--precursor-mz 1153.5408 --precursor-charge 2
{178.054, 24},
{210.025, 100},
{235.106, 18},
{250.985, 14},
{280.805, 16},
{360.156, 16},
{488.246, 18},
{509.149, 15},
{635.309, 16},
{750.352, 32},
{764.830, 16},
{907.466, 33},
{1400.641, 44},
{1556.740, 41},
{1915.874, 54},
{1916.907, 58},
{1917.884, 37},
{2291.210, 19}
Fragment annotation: 235.11 is a2, 360.16 is internal PFD, 488.25 is b4, 635.31 is b5, 750.35 is b6, 907.47 is y7, 1400.64 is y12, 1556.74 is y14, 1915.87 is y17
Match: DFKPFDGVSGFSDVENDRFK
Reliability: probable, 90%
Other contenders: -
Chemical formula: C104H148N26O34
Calculated mass: 2305.0651 Da
Precursor error: +0.8 ppm
Share of listed intensity explained: 48%
Bonds covered: 6 of 19
Protein match: Small ribosomal subunit protein mS29 (LtaPh_1200400, A0A640KGW8)
Location: 362-381
Species: Leishmania tarentolae
Residues the ladder does not order: D1-K3, G7-V8, S9-D13, V14-K20

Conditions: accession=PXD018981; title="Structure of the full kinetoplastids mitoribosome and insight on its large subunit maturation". Species in the dataset: Leishmania tarentolae and Trypanosoma cruzi cruzi. Protease: trypsin. Acquisition details: instrument Q Exactive, fragmentation HCD.